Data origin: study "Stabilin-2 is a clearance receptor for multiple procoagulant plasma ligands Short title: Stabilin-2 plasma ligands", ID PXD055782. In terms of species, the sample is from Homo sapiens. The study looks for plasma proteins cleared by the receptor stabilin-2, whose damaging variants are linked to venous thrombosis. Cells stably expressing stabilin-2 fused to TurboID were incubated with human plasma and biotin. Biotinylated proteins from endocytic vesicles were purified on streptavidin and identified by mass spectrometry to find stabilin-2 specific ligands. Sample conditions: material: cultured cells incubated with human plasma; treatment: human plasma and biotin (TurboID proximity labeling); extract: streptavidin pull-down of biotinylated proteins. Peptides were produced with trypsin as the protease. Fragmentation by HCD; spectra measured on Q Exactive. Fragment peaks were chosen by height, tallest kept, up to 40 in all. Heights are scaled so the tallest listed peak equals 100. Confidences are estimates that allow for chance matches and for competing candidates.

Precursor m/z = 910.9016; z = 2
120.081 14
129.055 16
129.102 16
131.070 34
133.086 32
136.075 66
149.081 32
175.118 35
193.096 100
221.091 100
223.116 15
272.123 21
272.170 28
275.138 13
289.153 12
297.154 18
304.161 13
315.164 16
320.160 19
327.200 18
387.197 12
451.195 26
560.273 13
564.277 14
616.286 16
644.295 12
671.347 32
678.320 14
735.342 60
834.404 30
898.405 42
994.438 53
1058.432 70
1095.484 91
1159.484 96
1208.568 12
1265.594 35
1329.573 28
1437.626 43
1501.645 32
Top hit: GYVGDGLTC(cam)YGNIM(ox)ER
Conf.: 99%
Calculated mass: 1819.7869 Da | Explained intensity: 73% | Cleavages seen: 11 of 15 | Neutral mass: 1819.789 Da
Peak labels: 221.091 = b(2)+ | 193.096 = a(2)+ | 1159.484 = y(9)+ | 1095.484 = y(9)-CH4SO+ | 1058.432 = y(8)+ | 136.075 = imm. Y | 735.342 = y(6)+ | 994.438 = y(8)-CH4SO+ | 898.405 = y(7)+ | 1265.594 = y(11)-CH4SO+ | 175.118 = y(1)+ | 671.347 = y(6)-CH4SO+ | 1501.645 = y(13)+ | 834.404 = y(7)-CH4SO+ | 451.195 = y(3)+ | 272.123 = int(VGD) | 320.160 = b(3)+ | 564.277 = y(4)+ | 678.320 = y(5)+ | 304.161 = y(2)+ | 1208.568 = y(10)-CH4SO+ | 387.197 = y(3)-CH4SO+ | 644.295 = b(7)-H2O+